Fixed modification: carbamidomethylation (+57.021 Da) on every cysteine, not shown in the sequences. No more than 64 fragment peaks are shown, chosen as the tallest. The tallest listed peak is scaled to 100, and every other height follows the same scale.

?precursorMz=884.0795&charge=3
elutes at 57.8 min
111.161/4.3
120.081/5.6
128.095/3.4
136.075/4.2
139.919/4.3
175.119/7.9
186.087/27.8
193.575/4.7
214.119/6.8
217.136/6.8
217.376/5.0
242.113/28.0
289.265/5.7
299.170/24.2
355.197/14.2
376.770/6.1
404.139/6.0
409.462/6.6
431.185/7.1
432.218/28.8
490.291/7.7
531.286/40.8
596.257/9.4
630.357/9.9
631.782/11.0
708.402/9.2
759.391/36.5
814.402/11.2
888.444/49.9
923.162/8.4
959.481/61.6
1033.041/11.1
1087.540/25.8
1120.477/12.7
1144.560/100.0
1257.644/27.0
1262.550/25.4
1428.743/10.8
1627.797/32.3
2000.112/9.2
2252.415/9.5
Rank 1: ANLEGEETFEAAMLGQAEEVVQER
Match probability: 0.99
Formula: C111H176N30O43S
Mass error: -2.3 ppm
Observed mass: 2649.217 Da
Stretches of unproven order: A1-N2, E4-E10, Q22-E23
Ion assignments: y10 (1144.560), y8 (959.481), y7 (888.444), y4 (531.286), y6 (759.391), y3 (432.218), b2 (186.087), y11 (1257.644), y9 (1087.540), b12 (1262.550), b3 (299.170), b10 (1120.477), y5 (630.357), y1 (175.119), immonium F (120.081)

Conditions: Sampled organism(s): Homo sapiens. Spectra were acquired by HCD fragmentation.